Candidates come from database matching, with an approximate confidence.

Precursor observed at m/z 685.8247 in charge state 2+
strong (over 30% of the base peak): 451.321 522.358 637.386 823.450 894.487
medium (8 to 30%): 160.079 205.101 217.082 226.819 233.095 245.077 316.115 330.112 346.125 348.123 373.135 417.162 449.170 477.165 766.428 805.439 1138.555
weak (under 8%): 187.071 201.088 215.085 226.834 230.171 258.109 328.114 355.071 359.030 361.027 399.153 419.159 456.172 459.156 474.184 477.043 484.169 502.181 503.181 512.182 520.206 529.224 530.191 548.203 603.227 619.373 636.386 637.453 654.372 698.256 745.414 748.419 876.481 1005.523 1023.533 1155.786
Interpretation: MTDEAGEDAK[TMTpro] [99%]
Modifications: a TMTpro tag on K10
Theoretical neutral mass: 1369.6356 Da
Precursor error: -0.5 ppm
Share of listed intensity explained: 86%
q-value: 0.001
Neutral mass: 1369.635 Da
Identified fragments: 823.450 -> y5 | 522.358 -> y2 | 637.386 -> y3 | 451.321 -> y1 | 894.487 -> y6 | 348.123 -> b3 | 245.077 -> internal DE | 766.428 -> y4 | 346.125 -> internal TDE | 316.115 -> internal DEA | 330.112 -> b3-H2O | 417.162 -> internal TDEA | 217.082 -> internal TD | 205.101 -> a2 | 477.165 -> b4 | 233.095 -> b2 | 449.170 -> a4 | 805.439 -> y5-H2O | 1138.555 -> y8 | 373.135 -> internal DEAG | 215.085 -> b2-H2O | 459.156 -> b4-H2O | 1005.523 -> y7-H2O | 1023.533 -> y7 | 530.191 -> b5-H2O | 187.071 -> internal GE | 328.114 -> internal TDE-H2O | 748.419 -> y4-H2O | 876.481 -> y6-H2O | 619.373 -> y3-H2O | 258.109 -> internal EAG | 201.088 -> internal EA | 548.203 -> b5 | 520.206 -> a5

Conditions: Digestion was done with trypsin. Acquisition instrument: Orbitrap Fusion Lumos.